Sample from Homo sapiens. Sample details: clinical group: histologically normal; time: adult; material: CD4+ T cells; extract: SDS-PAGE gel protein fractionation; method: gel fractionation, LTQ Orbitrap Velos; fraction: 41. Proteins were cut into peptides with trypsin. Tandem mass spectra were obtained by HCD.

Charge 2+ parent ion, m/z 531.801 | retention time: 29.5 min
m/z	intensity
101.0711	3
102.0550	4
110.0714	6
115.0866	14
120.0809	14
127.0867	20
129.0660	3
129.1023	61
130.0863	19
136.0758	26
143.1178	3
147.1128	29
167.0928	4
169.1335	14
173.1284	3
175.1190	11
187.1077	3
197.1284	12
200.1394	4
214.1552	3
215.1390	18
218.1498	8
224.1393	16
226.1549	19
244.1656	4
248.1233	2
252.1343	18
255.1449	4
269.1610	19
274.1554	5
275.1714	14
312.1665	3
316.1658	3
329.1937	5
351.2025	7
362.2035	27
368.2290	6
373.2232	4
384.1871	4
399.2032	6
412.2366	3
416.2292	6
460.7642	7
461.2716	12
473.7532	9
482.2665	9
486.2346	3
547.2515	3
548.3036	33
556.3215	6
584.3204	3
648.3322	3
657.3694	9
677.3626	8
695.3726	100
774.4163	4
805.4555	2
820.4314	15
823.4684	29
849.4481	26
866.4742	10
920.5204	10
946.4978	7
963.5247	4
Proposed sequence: (carb)-VPKFSVSGAK
Est. probability: 0.99
PTMs: carbamylation on the N-terminus; Elemental formula: C48H79N13O14; Monoisotopic mass: 1061.5869 Da; Protein: Neuroblast differentiation-associated protein AHNAK (AHNAK, Q09666); Species: Homo sapiens; Measured neutral mass: 1061.587 Da; Residues the ladder does not order: none
Ions assigned:
101.0711	3	internal GA-CO
102.0550	4	none
110.0714	6	none
115.0866	14	a1
120.0809	14	F immonium
127.0867	20	none
129.0660	3	internal GA
129.1023	61	y1-H2O
130.0863	19	y1-NH3
136.0758	26	none
143.1178	3	none
147.1128	29	y1
167.0928	4	none
169.1335	14	none
173.1284	3	none
175.1190	11	none
187.1077	3	internal SV
197.1284	12	none
200.1394	4	y2-H2O
214.1552	3	none
215.1390	18	none
218.1498	8	y2
224.1393	16	none
226.1549	19	internal PK
244.1656	4	none
248.1233	2	none
252.1343	18	none
255.1449	4	none
269.1610	19	none
274.1554	5	none
275.1714	14	y3
312.1665	3	none
316.1658	3	none
329.1937	5	none
351.2025	7	b6++
362.2035	27	y4
368.2290	6	b3
373.2232	4	internal PKF
384.1871	4	none
399.2032	6	none
412.2366	3	y8++
416.2292	6	none
460.7642	7	y9++
461.2716	12	y5
473.7532	9	none
482.2665	9	none
486.2346	3	none
547.2515	3	none
548.3036	33	y6
556.3215	6	none
584.3204	3	b5-H2O
648.3322	3	none
657.3694	9	none
677.3626	8	y7-H2O
695.3726	100	y7
774.4163	4	none
805.4555	2	y8-H2O
820.4314	15	none
823.4684	29	y8
849.4481	26	none
866.4742	10	none
920.5204	10	y9
946.4978	7	none
963.5247	4	none